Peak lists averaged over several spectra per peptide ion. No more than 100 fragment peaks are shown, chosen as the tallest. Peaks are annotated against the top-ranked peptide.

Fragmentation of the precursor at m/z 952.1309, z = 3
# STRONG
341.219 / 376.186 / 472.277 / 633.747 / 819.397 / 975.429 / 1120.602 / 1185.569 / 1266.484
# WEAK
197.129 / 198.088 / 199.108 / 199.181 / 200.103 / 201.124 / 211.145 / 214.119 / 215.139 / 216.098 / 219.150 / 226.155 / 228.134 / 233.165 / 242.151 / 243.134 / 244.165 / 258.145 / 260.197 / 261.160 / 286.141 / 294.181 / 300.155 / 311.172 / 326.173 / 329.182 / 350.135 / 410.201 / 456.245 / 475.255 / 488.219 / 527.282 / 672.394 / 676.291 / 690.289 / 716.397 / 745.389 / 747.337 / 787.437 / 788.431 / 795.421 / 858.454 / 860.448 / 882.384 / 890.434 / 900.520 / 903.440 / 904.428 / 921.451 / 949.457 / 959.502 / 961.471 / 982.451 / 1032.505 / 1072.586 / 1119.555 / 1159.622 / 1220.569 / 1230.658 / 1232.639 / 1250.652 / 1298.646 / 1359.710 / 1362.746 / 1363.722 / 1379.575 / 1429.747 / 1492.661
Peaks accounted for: y2-H2O (226.16) | y2 (244.17) | int(LEG) (300.16) | int(LDP) (326.17) | y3 (341.22) | int(EGY) (350.14) | int(FLD) (376.19) | y4 (456.25) | b11²⁺ (633.75) | b12²⁺ (690.29) | y6 (716.40) | y7 (787.44) | y7 M+1 (788.43) | y8 (900.52) | y10 (1120.60) | b11 (1266.48) | b12 (1379.58) | b13 (1492.66)
Putative peptide: EGDYQRADESDLILEGYIAFLDPPK [0.90]
Elemental formula: C128H192N30O44
Calculated mass: 2853.3709 Da
Bonds covered: 10 of 24
Source protein: Magnesium-transporting ATPase, P-type 1 (mgtA, P0ABB8)
Position in protein: 524-548
Taxon: Escherichia coli
Stretches of unproven order: E1-D11, L14-E15, G16-Y17, F20-L21, P24-K25

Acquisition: Taxon: Escherichia coli. Fragmented using HCD.